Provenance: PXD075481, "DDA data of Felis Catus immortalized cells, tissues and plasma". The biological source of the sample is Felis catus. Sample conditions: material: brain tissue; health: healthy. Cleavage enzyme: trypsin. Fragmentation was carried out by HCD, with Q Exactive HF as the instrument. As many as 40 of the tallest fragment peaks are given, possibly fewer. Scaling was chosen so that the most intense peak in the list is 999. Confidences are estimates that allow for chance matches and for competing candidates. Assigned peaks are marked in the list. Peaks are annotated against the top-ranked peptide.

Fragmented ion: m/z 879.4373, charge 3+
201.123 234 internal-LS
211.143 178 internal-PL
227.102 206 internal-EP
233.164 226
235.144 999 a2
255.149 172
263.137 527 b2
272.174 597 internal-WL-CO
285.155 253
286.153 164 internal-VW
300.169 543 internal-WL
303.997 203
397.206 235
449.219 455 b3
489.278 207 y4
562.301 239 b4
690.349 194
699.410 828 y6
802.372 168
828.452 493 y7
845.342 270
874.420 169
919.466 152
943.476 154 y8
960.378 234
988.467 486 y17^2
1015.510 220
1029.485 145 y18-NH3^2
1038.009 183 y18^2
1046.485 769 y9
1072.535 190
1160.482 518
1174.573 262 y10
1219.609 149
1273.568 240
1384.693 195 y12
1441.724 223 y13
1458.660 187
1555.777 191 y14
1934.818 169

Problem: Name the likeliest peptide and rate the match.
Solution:
1) YVWLVYEQNGPLKCDEPILSNR	99%

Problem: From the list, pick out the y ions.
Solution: y4, y6, y7, y8, y9, y10, y12, y13, y14, y17 and y18.

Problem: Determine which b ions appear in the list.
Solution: b2, b3 and b4.

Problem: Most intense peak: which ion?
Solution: Ion: a2. m/z: 235.144. Corresponds to the first 2 residues (YV), charge 1+, minus CO.

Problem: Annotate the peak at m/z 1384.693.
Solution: You are looking at y12 at m/z 1384.693, which corresponds to the last 12 residues (PLKCDEPILSNR), charge 1+.